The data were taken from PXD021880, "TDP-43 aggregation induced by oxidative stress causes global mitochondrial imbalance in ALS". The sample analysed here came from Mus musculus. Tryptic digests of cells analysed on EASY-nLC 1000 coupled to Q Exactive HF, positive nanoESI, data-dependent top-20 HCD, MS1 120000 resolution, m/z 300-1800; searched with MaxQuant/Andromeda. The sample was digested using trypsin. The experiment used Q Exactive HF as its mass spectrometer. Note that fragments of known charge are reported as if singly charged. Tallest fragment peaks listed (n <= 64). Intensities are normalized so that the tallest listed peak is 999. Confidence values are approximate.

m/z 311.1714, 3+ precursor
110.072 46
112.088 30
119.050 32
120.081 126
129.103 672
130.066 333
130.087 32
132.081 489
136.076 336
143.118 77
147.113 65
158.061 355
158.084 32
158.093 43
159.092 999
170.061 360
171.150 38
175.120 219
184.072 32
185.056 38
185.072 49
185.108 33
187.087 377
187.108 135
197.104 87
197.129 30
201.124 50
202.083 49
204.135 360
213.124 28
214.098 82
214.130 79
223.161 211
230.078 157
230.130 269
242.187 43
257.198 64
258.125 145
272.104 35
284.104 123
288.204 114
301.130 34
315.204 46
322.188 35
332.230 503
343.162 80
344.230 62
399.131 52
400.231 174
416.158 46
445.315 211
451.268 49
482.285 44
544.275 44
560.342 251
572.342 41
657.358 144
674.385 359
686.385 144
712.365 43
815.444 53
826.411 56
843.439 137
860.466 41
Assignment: AWNDIK(+57.02)K
Estimated probability: 60%
Other candidates: AWNDIKK(+57.02) (confidence 15%)
Explained peaks for the first candidate: 159.092 [imm. W], 129.103 [y1-H2O], 332.230 [y2], 674.385 [y5], 230.130 [a2], 560.342 [y4], 445.315 [y3], 223.161 [y3++], 258.125 [b2], 657.358 [y5-NH3], 843.439 [y6-NH3], 343.162 [internal NDI], 147.113 [y1], 315.204 [y2-NH3], 416.158 [internal WND], 860.466 [y6], 130.087 [y1-NH3]